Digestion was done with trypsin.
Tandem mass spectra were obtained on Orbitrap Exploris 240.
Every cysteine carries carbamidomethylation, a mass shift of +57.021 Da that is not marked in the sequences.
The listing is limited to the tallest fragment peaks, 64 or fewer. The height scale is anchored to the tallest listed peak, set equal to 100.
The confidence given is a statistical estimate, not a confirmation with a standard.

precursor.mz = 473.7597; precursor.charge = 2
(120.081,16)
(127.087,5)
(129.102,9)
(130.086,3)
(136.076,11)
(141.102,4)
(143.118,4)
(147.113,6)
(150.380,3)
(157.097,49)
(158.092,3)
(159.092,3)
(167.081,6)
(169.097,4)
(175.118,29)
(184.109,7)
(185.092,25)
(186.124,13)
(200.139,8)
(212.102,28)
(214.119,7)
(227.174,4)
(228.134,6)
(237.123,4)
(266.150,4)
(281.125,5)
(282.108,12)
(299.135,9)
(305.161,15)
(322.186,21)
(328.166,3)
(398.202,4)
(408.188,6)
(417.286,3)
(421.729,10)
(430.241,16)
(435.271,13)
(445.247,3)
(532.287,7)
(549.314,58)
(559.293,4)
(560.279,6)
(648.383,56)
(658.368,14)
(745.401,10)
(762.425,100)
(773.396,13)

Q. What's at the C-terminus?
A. It is arginine (R).

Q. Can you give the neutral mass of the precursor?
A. It is 945.505 Da, since (m/z − 1.00728) × 2 gives that value.

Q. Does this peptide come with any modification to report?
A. None to report.

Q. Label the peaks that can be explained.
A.
| m/z | ion |
|---|---|
| 762.425 | y6 |
| 549.314 | y4 |
| 648.383 | y5 |
| 157.097 | a2 |
| 175.118 | y1 |
| 212.102 | int(PN) |
| 185.092 | b2 |
| 322.186 | y2 |
| 430.241 | y7++ |
| 120.081 | imm. F |
| 305.161 | y2-NH3 |
| 435.271 | y3 |
| 186.124 | int(NV-CO) |
| 282.108 | b3-NH3 |
| 421.729 | y7-NH3++ |
| 745.401 | y6-NH3 |
| 299.135 | b3 |
| 200.139 | int(NI-CO) |
| 532.287 | y4-NH3 |
| 184.109 | int(PN-CO) |
| 214.119 | int(NV) |
| 167.081 | b2-H2O |
| 228.134 | int(NI) |
| 281.125 | b3-H2O |
| 398.202 | b4 |
| 158.092 | y1-NH3 |

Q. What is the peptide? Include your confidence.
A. {"SPNVNIFR": "99%"}

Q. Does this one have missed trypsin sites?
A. Zero missed sites.